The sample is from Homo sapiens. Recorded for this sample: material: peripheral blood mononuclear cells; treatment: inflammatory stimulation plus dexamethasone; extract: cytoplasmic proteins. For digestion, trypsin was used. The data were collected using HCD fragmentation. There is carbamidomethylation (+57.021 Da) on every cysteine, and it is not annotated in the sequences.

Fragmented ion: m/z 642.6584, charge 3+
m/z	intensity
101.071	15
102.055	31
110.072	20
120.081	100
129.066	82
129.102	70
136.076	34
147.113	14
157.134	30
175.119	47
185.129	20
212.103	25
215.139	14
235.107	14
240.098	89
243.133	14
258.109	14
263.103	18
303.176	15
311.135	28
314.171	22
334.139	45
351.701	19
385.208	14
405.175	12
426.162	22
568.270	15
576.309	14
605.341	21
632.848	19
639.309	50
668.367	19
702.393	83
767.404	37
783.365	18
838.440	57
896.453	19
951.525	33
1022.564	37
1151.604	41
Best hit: EQADFAIEALAKATYER
How sure: about even
Close rivals: EQADFALEALAKATYER (about even)
I/L variants: identical fragment masses.
Neutral mass: 1924.953 Da
Explained peaks, taking the likeliest candidate: y1 +R = 175.119, y4 +TYE = 568.270, y5 +A = 639.309, y6 +K = 767.404, y7 +A = 838.440, y8 +L = 951.525, y9 +A = 1022.564, y10 +E = 1151.604, y10²⁺ = 576.309, y11²⁺ +I = 632.848, y12²⁺ +A = 668.367, b2 +EQ = 258.109, b2-H2O = 240.098, b3-H2O = 311.135, b4-H2O = 426.162, a1 = 102.055, int(AI-CO) = 157.134, int(AI) = 185.129, int(IE-CO) = 215.139, int(DF-CO) = 235.107, int(IE) = 243.133, int(DF) = 263.103, int(AIE) = 314.171, int(ADF) = 334.139, int(AIEA) = 385.208, int(ADFA) = 405.175, imm(Q) = 101.071, imm(F) = 120.081, imm(Y) = 136.076